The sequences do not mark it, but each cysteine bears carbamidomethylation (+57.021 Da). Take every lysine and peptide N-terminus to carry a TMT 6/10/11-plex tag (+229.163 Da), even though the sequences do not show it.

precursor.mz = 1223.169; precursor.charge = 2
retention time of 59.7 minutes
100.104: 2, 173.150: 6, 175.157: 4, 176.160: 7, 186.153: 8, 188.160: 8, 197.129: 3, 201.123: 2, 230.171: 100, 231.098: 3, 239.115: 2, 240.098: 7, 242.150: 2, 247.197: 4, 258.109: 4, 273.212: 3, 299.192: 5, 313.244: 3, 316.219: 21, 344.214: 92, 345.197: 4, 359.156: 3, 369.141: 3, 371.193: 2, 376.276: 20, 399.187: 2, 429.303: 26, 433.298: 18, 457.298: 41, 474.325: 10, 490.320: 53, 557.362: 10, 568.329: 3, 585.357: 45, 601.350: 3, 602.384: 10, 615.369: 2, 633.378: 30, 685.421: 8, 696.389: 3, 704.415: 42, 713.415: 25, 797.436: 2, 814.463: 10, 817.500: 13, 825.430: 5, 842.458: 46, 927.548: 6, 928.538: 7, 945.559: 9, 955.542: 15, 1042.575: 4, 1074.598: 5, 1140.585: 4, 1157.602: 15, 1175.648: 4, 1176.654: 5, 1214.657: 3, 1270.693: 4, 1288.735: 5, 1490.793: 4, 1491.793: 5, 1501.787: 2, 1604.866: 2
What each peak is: y1 (376.276), y2 (433.298), y3 (490.320), y4 (633.378), y5 (704.415), y6 (817.500), y7 (945.559), y8 (1074.598), y9 (1175.648), y10 (1288.735), y12 (1490.793), b1 (344.214), b2 (457.298), b3 (585.357), b4 (713.415), b5 (842.458), b6 (955.542), b7 (1042.575), b8 (1157.602), b9 (1270.693), y4-H2O (615.369), y7-H2O (927.548), y7-NH3 (928.538), b3-NH3 (568.329), b4-NH3 (696.389), b5-NH3 (825.430), b8-NH3 (1140.585), a1 (316.219), a2 (429.303), a3 (557.362), a4 (685.421), a5 (814.463), p-NH3++ (1214.657), IS internal (201.123), TE internal (231.098), QE-H2O internal (240.098), LQ internal (242.150), QE internal (258.109), TEQ internal (359.156), QEI internal (371.193), cleaved tag (230.171), y9 isotope (1176.654), y12 isotope (1491.793)
Sequence: NLQQEISDLTEQIAE[Methyl]GGK
Estimated confidence: 0.90
Modifications: methylation on E15
Monoisotopic mass: 2444.3164 Da
Explained intensity: 89%
Bonds covered: 17 of 17
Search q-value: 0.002
Precursor neutral mass: 2444.323 Da

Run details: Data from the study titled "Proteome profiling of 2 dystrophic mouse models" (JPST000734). The biological source of the sample is Mus musculus. Recorded for this sample: strain: C57BL/6 background; material: tibialis anterior muscle; health: mixed: healthy and Duchenne muscular dystrophy models; time: 80 weeks of age; multiplexed genotypes: wild type, mdx, mdx52 (3 mice each); fraction: IEF fraction 27. The proteins underwent trypsin digestion. How were the spectra acquired? On Q Exactive, using HCD.